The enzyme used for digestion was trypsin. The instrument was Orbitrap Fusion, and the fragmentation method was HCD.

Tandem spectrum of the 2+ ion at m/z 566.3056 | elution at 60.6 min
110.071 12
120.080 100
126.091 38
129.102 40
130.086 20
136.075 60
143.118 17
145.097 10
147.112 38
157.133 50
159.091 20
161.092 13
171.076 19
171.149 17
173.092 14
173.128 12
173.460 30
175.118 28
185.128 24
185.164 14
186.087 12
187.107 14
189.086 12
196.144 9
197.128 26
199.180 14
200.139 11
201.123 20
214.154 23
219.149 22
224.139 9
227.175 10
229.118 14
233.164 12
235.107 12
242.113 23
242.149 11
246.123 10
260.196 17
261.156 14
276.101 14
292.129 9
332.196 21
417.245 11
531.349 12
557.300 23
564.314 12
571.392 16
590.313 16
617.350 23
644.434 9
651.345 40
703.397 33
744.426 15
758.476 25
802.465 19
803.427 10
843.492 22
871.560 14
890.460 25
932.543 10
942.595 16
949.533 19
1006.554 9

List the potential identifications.
QLSWDELIK
Est. probability: 0.99

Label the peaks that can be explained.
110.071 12 ?
120.080 100 ?
126.091 38 ?
129.102 40 y1-H2O
130.086 20 y1-NH3
136.075 60 ?
143.118 17 ?
145.097 10 ?
147.112 38 y1
157.133 50 ?
159.091 20 imm(W)
161.092 13 ?
171.076 19 ?
171.149 17 ?
173.092 14 ?
173.128 12 ?
173.460 30 ?
175.118 28 ?
185.128 24 ?
185.164 14 ?
186.087 12 ?
187.107 14 ?
189.086 12 ?
196.144 9 ?
197.128 26 ?
199.180 14 ?
200.139 11 ?
201.123 20 ?
214.154 23 a2
219.149 22 ?
224.139 9 b2-H2O
227.175 10 ?
229.118 14 ?
233.164 12 ?
235.107 12 ?
242.113 23 ?
242.149 11 b2
246.123 10 ?
260.196 17 y2
261.156 14 ?
276.101 14 ?
292.129 9 ?
332.196 21 ?
417.245 11 ?
531.349 12 ?
557.300 23 parent-H2O^2
564.314 12 ?
571.392 16 ?
590.313 16 ?
617.350 23 y5
644.434 9 ?
651.345 40 ?
703.397 33 ?
744.426 15 ?
758.476 25 ?
802.465 19 ?
803.427 10 y6
843.492 22 ?
871.560 14 ?
890.460 25 y7
932.543 10 ?
942.595 16 ?
949.533 19 ?
1006.554 9 ?

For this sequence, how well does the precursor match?
The calculated value is m/z 566.3059, and the resulting error is -0.5 ppm.

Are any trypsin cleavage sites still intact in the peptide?
Missed cleavages: none.